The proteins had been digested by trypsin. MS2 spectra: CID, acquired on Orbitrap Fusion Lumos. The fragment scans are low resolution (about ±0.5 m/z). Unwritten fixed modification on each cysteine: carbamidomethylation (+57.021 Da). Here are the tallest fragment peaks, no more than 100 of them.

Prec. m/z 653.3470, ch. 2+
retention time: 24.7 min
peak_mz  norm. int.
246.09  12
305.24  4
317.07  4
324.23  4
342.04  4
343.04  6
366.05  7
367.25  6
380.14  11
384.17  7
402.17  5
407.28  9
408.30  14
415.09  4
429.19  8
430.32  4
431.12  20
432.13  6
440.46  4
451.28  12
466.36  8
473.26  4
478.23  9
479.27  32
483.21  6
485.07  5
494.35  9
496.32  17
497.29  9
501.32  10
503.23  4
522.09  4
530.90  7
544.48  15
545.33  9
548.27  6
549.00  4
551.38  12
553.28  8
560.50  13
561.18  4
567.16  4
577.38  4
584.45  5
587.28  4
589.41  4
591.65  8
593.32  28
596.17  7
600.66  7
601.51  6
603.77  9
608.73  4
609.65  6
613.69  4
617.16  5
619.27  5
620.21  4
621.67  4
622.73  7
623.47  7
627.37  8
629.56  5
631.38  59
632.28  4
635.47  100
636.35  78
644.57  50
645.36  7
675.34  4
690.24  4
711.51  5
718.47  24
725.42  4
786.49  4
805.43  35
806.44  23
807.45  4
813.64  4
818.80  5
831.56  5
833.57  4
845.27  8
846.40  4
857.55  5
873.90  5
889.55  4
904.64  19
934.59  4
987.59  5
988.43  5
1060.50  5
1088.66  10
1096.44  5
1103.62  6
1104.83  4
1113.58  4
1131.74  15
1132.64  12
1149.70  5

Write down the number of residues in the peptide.
It contains 13 residues.

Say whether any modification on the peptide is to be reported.
None.

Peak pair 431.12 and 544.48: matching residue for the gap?
The step is 113.36; leucine or isoleucine (L/I) has residue mass 113.08 and matches it.

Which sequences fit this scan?
VSSQVSSSLNAAR [90%]

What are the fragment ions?
246.09: y2 or a3, 384.17: b4-H2O, 402.17: b4, 431.12: y4, 432.13: y4 isotope, 473.26: a5, 483.21: b5-H2O, 501.32: b5, 544.48: y5, 551.38: y11-H2O^2, 560.50: y11^2, 603.77: y12^2, 631.38: y6, 632.28: y6 isotope, 644.57: precursor-H2O^2, 675.34: b7, 718.47: y7, 805.43: y8, 806.44: y8 isotope, 857.55: b9-H2O, 904.64: y9, 1060.50: b11, 1113.58: b12-H2O, 1131.74: b12, 1132.64: b12 isotope